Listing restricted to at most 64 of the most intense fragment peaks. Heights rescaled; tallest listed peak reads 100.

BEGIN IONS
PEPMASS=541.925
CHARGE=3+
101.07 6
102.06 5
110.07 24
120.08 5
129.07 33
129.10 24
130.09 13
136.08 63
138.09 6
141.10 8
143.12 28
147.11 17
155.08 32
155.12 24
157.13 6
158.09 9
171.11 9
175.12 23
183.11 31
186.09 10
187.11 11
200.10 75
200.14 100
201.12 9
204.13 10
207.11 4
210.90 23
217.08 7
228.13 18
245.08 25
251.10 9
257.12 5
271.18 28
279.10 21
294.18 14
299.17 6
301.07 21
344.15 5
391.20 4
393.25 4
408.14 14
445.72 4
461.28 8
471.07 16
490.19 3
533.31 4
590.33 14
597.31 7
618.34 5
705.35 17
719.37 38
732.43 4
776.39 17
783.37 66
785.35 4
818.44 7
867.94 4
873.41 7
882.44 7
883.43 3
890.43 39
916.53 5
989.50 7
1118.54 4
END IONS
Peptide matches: {"NLYDEVNADESAKR": "confident, 99%"}
Calculated monoisotopic mass: 1622.7536 Da; Intensity explained: 33%; Cleavages seen: 10 of 13; Protein's organism: Bacillus subtilis; Order not shown by the fragments: N1-L2, S11-K13
Assignments:
mz,ion
175.12,y1
461.28,y4
590.33,y5
705.35,y6
776.39,y7
890.43,y8
445.72,y8 2+
989.50,y9
1118.54,y10
228.13,b2
391.20,b3
158.09,y1-NH3
873.41,y8-NH3
200.14,a2
344.15,internal DEV
408.14,internal YDE
102.06,imm E
136.08,imm Y

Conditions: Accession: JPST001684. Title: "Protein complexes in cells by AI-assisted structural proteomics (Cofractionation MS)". Organism of origin: Bacillus subtilis subsp. subtilis str. 168. Protease: trypsin. The data come from Q Exactive.